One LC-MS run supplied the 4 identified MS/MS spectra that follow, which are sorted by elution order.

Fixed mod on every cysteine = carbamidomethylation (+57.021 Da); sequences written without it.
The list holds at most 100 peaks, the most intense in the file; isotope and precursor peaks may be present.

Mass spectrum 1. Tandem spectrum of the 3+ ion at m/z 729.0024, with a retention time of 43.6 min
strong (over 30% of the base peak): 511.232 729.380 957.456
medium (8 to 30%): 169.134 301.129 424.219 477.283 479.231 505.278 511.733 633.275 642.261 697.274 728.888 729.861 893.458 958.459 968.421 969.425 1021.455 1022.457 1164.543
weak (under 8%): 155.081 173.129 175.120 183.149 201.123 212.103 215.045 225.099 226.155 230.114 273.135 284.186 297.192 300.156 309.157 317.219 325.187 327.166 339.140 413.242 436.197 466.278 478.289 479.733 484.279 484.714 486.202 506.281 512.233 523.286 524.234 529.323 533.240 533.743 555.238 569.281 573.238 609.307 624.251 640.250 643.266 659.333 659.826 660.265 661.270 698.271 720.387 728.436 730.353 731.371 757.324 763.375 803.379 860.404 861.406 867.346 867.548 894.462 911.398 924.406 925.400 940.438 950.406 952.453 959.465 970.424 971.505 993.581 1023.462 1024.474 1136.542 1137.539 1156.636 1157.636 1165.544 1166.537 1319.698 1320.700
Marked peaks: y11++ = 511.232, y11-CH4SO+ = 957.456, y11+ = 1021.455, b10+ = 968.421, y11++ 13C = 511.733, y11+ 13C = 1022.457, y11-CH4SO+ 13C = 958.459, int PPGGPV = 505.278, y11-CH4SO++ = 479.231, b6-H2O+ = 642.261, y7+ = 697.274, b12+ = 1164.543, b10+ 13C = 969.425, y7-CH4SO+ = 633.275, y11+ 13C2 = 1023.462, b2+ = 225.099, int PGG = 212.103, b11++ = 533.240, b12+ 13C = 1165.544, b6+ = 660.265, y11-CH4SO++ 13C = 479.733, y11++ 13C2 = 512.233, y11-CH4SO+ 13C2 = 959.465, b6-H2O+ 13C = 643.266, y10+ = 924.406, y10-CH4SO+ = 860.404, b10++ = 484.714, b11++ 13C = 533.743, y1+ = 175.120, a12+ = 1136.542, int PGGI = 325.187, y7+ 13C = 698.271, b5+ = 573.238, int PPGGPV 13C = 506.281, b3+ = 339.140, y9-CH4SO+ = 803.379, y10-CH4SO+ 13C = 861.406, y6+ = 640.250, int PPGG = 309.157, b9+ = 911.398, b6+ 13C = 661.270, y4+ = 436.197, b10+ 13C2 = 970.424, y11+ 13C3 = 1024.474, b10-H2O+ = 950.406, a12+ 13C = 1137.539, b7+ = 757.324, b11-H2O++ = 524.234
Proposed peptides: {"SHNFSSPPGGPVPGGIGGM(+15.99)GGM(+15.99)R": "secure"}
Calculated mass: 2183.9841 Da
Error: +0.6 ppm
Precursor neutral mass: 2183.985 Da
Residues whose order the peaks leave open: S1-H2, F4-S5, P8-G9, G14-I16, G18-M19, G20-M22

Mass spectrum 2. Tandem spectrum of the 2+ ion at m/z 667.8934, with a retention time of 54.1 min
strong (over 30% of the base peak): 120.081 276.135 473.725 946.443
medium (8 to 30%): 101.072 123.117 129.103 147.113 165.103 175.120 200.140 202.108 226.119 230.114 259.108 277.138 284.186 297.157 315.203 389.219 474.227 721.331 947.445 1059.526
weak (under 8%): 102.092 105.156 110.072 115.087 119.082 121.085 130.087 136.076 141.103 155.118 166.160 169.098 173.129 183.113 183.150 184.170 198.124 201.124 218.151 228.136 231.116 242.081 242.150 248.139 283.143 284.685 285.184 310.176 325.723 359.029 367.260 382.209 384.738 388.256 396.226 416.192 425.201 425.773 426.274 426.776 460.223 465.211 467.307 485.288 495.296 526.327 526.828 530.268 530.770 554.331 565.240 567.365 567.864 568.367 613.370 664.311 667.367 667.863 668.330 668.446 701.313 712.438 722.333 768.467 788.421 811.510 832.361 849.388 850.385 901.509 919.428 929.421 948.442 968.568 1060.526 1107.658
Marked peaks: a2+ = 200.140, y3+ = 315.203, y1-H2O+ = 129.103, y1+ = 147.113, imm. Q = 101.072, y2+ = 218.151, y8+ = 712.438, b2+ = 228.136, b4+ = 396.226, y12+ = 1107.658, y1-NH3+ = 130.087, y12++ = 554.331, y7+ = 613.370, y9+ = 811.510, y2-NH3+ = 201.124
Proposed peptides: {"NLPAQVVAAGVPAK": "probable"}
Calculated mass: 1333.7718 Da
Error: +0.3 ppm
Precursor neutral mass: 1333.772 Da
Residues whose order the peaks leave open: N1-L2, P3-A4, A8-V11
Likely co-fragmented peptide: FQLPQGVTCER/2 at m/z 667.83, with y1+ = 175.120, b2+ = 276.135, b3+ = 389.219, y4+ = 565.240, y5+ = 664.311, y6+ = 721.331, y7+ = 849.388, y8+ = 946.443, y9+ = 1059.526

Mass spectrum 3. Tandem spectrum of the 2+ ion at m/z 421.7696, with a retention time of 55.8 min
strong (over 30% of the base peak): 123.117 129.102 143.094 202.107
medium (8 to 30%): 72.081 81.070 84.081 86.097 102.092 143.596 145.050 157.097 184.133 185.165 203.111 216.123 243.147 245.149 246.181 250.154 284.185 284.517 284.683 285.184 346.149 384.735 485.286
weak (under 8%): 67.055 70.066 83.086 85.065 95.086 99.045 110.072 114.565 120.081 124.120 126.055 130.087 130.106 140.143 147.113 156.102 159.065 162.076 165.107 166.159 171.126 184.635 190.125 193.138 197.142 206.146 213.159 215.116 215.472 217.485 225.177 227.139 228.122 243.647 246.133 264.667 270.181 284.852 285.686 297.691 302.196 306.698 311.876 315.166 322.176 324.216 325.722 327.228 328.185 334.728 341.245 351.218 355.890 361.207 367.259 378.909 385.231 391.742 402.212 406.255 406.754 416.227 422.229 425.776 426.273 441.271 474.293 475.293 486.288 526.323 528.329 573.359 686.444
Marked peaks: a2+ = 129.102, imm. L/I = 86.097, imm. K-NH3 = 84.081, y2+ = 246.181, b2+ = 157.097, imm. V = 72.081, y4+ = 474.293, y1+ = 147.113, y5+ = 573.359, y1-NH3+ = 130.087, y6+ = 686.444, b3+ = 270.181, y3+ = 361.207, a2+ 13C = 130.106, y4+ 13C = 475.293
Proposed peptides: {"GVLVLDVK": "secure"}
Calculated mass: 841.5273 Da
Error: -3.1 ppm
Precursor neutral mass: 841.525 Da
Residues whose order the peaks leave open: G1-V2

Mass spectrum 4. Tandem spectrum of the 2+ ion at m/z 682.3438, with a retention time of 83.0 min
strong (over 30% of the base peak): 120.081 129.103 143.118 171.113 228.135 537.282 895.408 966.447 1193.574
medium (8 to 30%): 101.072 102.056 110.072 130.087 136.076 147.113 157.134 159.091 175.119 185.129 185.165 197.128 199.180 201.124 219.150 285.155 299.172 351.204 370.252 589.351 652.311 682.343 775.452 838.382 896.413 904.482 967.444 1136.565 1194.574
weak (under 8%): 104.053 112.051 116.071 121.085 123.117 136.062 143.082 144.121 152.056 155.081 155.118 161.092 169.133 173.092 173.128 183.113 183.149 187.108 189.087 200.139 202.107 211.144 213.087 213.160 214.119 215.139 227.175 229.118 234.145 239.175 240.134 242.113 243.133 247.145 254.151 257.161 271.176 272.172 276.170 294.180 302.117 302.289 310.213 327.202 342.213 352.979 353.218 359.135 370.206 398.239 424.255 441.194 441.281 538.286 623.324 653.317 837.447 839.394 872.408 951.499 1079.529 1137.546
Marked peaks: a2+ = 143.118, imm. F = 120.081, y7+ = 895.408, y8+ = 966.447, b2+ = 171.113, y11+ = 1193.574, b3+ = 228.135, y4+ = 537.282, y1-H2O+ = 129.103, y11+ 13C = 1194.574, int GGLA = 299.172, y8+ 13C = 967.444, y1+ = 147.113, int LA-CO = 157.134, y3+ = 351.204, y7+ 13C = 896.413, y5+ = 652.311, b4+ = 285.155, parent++ = 682.343, int LA = 185.129, y1-NH3+ = 130.087, imm. W = 159.091, y6+ = 838.382, y10+ = 1136.565, y9+ = 1079.529, y4+ 13C = 538.286, a3+ = 200.139, y2+ = 294.180, int VGG = 214.119, a4+ = 257.161, b5+ = 398.239, a2+ 13C = 144.121, int GWD = 359.135, y2-H2O+ = 276.170, int VGGL = 327.202, y5+ 13C = 653.317, imm. F 13C = 121.085
Proposed peptides: {"AVGGLAGWDWGFK": "secure"}
Calculated mass: 1362.6721 Da
Error: +0.7 ppm
Precursor neutral mass: 1362.673 Da
Residues whose order the peaks leave open: A1-V2

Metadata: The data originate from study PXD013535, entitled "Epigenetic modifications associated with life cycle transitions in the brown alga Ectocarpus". The sample analysed here came from Ectocarpus siliculosus. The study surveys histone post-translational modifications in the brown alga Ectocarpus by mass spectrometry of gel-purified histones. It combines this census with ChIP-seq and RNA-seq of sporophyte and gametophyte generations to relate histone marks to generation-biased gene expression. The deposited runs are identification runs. The protein sample was treated with trypsin for digestion. Acquired on Q Exactive HF-X with HCD.